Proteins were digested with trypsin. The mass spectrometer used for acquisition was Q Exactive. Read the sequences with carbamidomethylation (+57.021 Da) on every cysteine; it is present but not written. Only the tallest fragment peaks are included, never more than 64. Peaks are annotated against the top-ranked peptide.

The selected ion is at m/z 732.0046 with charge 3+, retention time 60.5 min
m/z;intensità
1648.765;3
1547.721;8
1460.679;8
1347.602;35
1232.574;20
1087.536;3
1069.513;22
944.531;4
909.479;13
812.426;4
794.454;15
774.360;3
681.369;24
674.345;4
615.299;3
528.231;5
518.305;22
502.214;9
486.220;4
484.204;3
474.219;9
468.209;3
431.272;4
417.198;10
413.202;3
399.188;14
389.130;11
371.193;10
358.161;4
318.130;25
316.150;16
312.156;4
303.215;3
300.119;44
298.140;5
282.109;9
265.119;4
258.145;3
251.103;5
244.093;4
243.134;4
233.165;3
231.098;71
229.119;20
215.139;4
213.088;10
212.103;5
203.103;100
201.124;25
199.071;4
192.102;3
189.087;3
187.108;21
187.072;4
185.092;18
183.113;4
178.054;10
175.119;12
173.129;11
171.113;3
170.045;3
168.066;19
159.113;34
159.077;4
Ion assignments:
303.215,y2
431.272,y3
518.305,y4
681.369,y5
794.454,y6
909.479,y7
1069.513,y8
1232.574,y9
1347.602,y10
1460.679,y11
1547.721,y12
774.360,y12^2
1648.765,y13
231.098,b2
318.130,b3
417.198,b4
213.088,b2-H2O
300.119,b3-H2O
399.188,b4-H2O
528.231,b5-H2O
203.103,a2
159.113,internal SV-CO
173.129,internal SI-CO
183.113,internal SI-H2O
187.108,internal SV
189.087,internal TS
201.124,internal SI
229.119,internal VE
251.103,internal YS
298.140,internal ESV-H2O
316.150,internal ESV
Suggested sequence: TESVETSIDYCDIYSQRK [99%]
Molecular formula: C92H144N24O36S; Precursor error: +1.1 ppm; Intensity explained: 76%; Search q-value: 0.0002; Measured neutral mass: 2192.992 Da; Order not shown by the fragments: T1-E2, R17-K18